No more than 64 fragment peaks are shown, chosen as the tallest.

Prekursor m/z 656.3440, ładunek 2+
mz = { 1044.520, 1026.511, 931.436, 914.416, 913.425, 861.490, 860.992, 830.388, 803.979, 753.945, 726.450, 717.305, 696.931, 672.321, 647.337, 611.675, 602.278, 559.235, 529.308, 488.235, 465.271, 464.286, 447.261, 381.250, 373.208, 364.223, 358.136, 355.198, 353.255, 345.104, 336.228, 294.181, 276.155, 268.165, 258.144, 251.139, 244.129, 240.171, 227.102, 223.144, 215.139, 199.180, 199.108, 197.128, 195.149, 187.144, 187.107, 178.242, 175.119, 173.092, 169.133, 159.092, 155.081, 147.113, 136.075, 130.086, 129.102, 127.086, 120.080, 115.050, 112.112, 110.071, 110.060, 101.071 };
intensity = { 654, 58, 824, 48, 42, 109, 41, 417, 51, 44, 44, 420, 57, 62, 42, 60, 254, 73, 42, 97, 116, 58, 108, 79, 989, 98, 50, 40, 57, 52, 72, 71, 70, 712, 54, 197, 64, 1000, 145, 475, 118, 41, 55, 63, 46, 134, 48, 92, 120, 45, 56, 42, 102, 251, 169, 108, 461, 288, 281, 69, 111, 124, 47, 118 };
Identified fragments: 147.113 [y(1) +K]; 276.155 [y(2) +E]; 373.208 [y(3) +P]; 488.235 [y(4) +D]; 602.278 [y(5) +N]; 717.305 [y(6) +D]; 830.388 [y(7) +L]; 931.436 [y(8) +T]; 1044.520 [y(9) +L]; 155.081 [b(1) +(+26)-Q]; 268.165 [b(2) +L]; 381.250 [b(3) +L]; 129.102 [y(1)-H2O]; 130.086 [y(1)-NH3]; 258.144 [y(2)-H2O]; 355.198 [y(3)-H2O]; 913.425 [y(8)-H2O]; 914.416 [y(8)-NH3]; 1026.511 [y(9)-H2O]; 251.139 [b(2)-NH3]; 364.223 [b(3)-NH3]; 464.286 [b(4)-H2O]; 465.271 [b(4)-NH3]; 127.086 [a(1)]; 240.171 [a(2)]; 353.255 [a(3)]; 647.337 [precursor-H2O^2+]; 187.144 [int LT-CO]; 197.128 [int LT-H2O]; 199.108 [int PE-CO]; 215.139 [int LT]; 227.102 [int PE]; 345.104 [int DND]; 101.071 [Q immonium]
Peptide: (+26)-QLLTLDNDPEK, 85%
Modifications: an acetaldehyde adduct on the N-terminus; Calculated monoisotopic mass: 1310.6718 Da; Precursor mass error: +1.3 ppm; Backbone bonds with an ion: 10 of 10; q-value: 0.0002; Measured neutral mass: 1310.673 Da; Order taken from the database: none

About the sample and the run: The material is from Prevotella intermedia ATCC 25611 = DSM 20706. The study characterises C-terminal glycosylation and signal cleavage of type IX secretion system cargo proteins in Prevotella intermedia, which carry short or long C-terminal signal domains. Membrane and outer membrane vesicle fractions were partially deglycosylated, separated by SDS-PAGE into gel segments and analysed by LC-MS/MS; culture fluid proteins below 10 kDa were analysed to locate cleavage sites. Sample conditions: strain: ATCC 25611; medium: brain-heart infusion and tryptic soy broth with hemin, vitamin K and cysteine; time: 24 h growth. Peptides were generated by digestion with trypsin. The spectra were recorded on Orbitrap Fusion Lumos.